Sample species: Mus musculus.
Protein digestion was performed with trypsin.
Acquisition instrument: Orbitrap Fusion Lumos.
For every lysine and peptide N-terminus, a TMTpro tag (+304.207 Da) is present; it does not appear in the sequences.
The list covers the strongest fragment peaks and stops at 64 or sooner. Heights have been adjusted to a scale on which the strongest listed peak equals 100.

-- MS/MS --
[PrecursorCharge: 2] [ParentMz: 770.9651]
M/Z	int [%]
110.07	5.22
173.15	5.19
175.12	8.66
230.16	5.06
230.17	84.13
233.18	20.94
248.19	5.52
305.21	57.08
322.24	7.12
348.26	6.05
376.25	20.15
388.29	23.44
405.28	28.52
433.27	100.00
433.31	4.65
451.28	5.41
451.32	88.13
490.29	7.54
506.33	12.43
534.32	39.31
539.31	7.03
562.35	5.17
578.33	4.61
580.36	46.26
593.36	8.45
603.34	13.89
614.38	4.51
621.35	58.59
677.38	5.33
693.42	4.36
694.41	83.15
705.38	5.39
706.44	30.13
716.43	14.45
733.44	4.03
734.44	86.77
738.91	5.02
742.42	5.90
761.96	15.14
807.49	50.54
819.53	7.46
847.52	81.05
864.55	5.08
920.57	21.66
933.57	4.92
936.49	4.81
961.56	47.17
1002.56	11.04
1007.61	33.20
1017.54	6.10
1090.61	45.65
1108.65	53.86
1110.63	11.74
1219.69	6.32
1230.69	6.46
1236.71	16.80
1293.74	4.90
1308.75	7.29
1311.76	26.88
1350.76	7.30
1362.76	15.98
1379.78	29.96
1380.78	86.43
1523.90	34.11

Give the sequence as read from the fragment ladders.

Given a precursor m/z of 770.9651 and a charge of 2+, the neutral mass equals 1539.916 Da.

We read the y series from the C-terminus, starting from water plus a proton (19.018):
y1 451.32: +432.30 = K(+304.21)
y2 580.36: +129.04 = E
y3 694.41: +114.05 = N
y4 807.49: +113.08 = L/I
y5 920.57: +113.08 = L/I
y6 1007.61: +87.04 = S
y7 1108.65: +101.04 = T
The whole peptide (MH+) lies 432.27 above the last y ion, matching Q with the terminal +304.21

In the b series, reading runs from the N-terminus and begins at a proton (1.007):
b1 433.27: +432.26 = Q with the terminal +304.21
b2 534.32: +101.05 = T
b3 621.35: +87.03 = S
b4 734.44: +113.09 = L/I
b5 847.52: +113.08 = L/I
b6 961.56: +114.04 = N
b7 1090.61: +129.05 = E
From the last b ion to the whole peptide (MH+, less water): 432.30 = K(+304.21)

The matching sequence is QTSLLNEK, which has a calculated mass of 1539.912 Da. The masses do not tell L from I, so that choice is not read from the ladders.

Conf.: high
Identified fragments: [(451.32, "y1"), (580.36, "y2"), (694.41, "y3"), (807.49, "y4"), (920.57, "y5"), (1007.61, "y6"), (1108.65, "y7"), (433.27, "b1"), (534.32, "b2"), (621.35, "b3"), (734.44, "b4"), (847.52, "b5"), (961.56, "b6"), (1090.61, "b7"), (433.31, "y1-18"), (562.35, "y2-18"), (677.38, "y3-17"), (603.34, "b3-18"), (716.43, "b4-18"), (405.28, "a1"), (506.33, "a2"), (593.36, "a3"), (706.44, "a4"), (819.53, "a5"), (933.57, "a6"), (761.96, "precursor-18^2+"), (305.21, "tag ion")]